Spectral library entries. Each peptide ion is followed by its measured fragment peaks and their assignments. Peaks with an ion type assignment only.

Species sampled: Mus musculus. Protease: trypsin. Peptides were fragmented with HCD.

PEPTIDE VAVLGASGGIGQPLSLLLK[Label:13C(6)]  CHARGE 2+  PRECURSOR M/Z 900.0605
143.1183	14	a2
153.1331	16	y1
171.1131	77	b2
173.1286	14	int. LS-28
201.1237	10	int. LS
228.1345	28	int. GGI
242.1505	11	int. LGA
266.2170	16	y2
270.1814	100	b3
284.1971	12	int. AVL
299.1714	20	int. IGQ
341.2188	22	int. AVLG
379.3003	16	y3
440.2875	11	b5
492.3864	11	y4
524.3456	11	int. PLSLL
579.4182	18	y5
789.5548	83	y7
974.6357	69	y9
1087.7163	12	y10
1144.7417	20	y11
1201.7644	39	y12
1288.7925	38	y13
1359.8273	14	y14
1416.8539	41	y15
Probability correct: 99%

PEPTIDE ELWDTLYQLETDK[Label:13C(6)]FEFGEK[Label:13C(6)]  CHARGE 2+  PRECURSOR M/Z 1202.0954
135.1222	18	y1-18
136.0755	17	Imm-Y
136.1063	12	y1-17
153.1327	21	y1
159.0914	100	Imm-W
215.1387	40	a2
217.0818	11	int. DT
243.1334	24	b2
292.1283	13	int. YQ
302.1130	28	int. WD
339.1963	30	y3
385.1499	26	int. WDT-18
403.1606	27	int. WDT
411.2024	16	b3-18
415.1980	11	int. LWD
459.2081	12	int. LETD
486.2649	50	y4
526.2278	11	b4-18
544.2393	13	b4
615.3074	18	y5
627.2745	38	b5-18
645.2867	21	b5
740.3586	15	b6-18
758.3707	14	b6
762.3752	22	y6
896.4901	28	y7
1011.5154	11	y8
1112.5643	24	y9
1241.6051	32	y10
1354.6936	29	y11
1465.7257	15	y12-17
1482.7498	17	y12
1645.8115	24	y13
Probability correct: 99%